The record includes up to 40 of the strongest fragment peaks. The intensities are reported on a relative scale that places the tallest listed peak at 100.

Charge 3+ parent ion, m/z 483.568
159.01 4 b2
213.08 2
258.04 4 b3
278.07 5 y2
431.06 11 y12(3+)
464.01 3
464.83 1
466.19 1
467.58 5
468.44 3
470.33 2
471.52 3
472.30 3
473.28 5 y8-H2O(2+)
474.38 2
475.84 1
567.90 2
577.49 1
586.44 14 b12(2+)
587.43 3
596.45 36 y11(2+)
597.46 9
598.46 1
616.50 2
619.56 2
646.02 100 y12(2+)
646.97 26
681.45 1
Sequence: SAVGNGVDKVEDMK, 0.90
Mods: none
Elemental formula: C59H101N17O23S
Backbone bonds with an ion: 3 of 13
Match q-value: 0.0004
Protein's organism: Streptococcus agalactiae
Observed mass: 1447.682 Da

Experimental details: The study's record names Streptococcus agalactiae FSL S3-026 and Streptococcus dysgalactiae subsp. equisimilis SK1249. The study examines how the multidomain architecture of the Streptococcus dysgalactiae phage endolysin PlySK1249 (amidase, LysM binding and CHAP endopeptidase domains) contributes to lysis and how host cell wall proteases cleave it. LC-MS/MS was used for three purposes: peptidoglycan digests from the full enzyme and truncated constructs, gel bands of proteolysed endolysin, and size-exclusion fractions of a cell wall protein extract, to identify the proteases. Proteolysis: trypsin. Fragment masses are of low resolution, good to about 0.5 m/z.